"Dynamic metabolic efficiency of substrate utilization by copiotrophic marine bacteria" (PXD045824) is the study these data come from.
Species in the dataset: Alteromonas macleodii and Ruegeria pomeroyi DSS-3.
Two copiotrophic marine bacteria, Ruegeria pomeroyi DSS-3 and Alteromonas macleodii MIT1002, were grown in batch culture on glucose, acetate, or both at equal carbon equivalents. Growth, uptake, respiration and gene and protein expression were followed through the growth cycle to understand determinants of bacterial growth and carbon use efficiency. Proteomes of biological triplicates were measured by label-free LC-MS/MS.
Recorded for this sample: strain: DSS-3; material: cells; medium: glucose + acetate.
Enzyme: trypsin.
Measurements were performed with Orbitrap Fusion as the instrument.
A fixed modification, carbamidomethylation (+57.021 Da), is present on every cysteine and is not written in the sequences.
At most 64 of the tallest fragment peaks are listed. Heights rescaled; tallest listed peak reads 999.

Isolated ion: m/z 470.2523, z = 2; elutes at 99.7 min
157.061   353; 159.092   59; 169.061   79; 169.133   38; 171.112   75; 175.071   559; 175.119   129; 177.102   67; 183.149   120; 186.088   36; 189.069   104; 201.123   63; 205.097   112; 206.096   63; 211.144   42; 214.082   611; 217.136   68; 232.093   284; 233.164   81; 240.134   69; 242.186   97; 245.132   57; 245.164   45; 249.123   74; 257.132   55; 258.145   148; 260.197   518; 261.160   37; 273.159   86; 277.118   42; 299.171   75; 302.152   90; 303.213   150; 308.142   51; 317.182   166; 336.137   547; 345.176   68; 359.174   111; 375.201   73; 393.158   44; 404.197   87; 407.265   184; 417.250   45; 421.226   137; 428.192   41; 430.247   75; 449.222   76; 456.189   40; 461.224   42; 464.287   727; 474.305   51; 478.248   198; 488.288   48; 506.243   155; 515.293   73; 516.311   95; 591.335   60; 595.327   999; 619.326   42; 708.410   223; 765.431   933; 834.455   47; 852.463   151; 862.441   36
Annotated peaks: 260.197 = y2+, 407.265 = y3+, 464.287 = y4+, 595.327 = y5+, 708.410 = y6+, 765.431 = y7+, 852.463 = y8+, 175.071 = b2+, 232.093 = b3+, 345.176 = b4+, 242.186 = y2-H2O+, 834.455 = y8-H2O+, 157.061 = b2-H2O+, 214.082 = b3-H2O+, 317.182 = a4+, 171.112 = GL internal, 177.102 = GF-CO internal, 189.069 = MG internal, 205.097 = GF internal, 217.136 = LM-CO internal, 233.164 = FL-CO internal, 240.134 = SGL-H2O internal, 245.132 = LM internal, 258.145 = SGL internal, 261.160 = FL internal, 302.152 = GLM internal, 336.137 = MGF internal, 359.174 = GLMG internal, 449.222 = LMGF internal
Matches:
#1 SSGLMGFLK [very high, 99%]
Mods: none | Molecular formula: C42H70N10O12S | Mass error: +0.5 ppm | Bonds covered: 7 of 8 | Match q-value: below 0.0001 | Protein: Vitamin B12-dependent ribonucleotide reductase (nrdJ, Q5LRJ1) | Residues: 243-251 | Order not fixed by the main ion series: L8-K9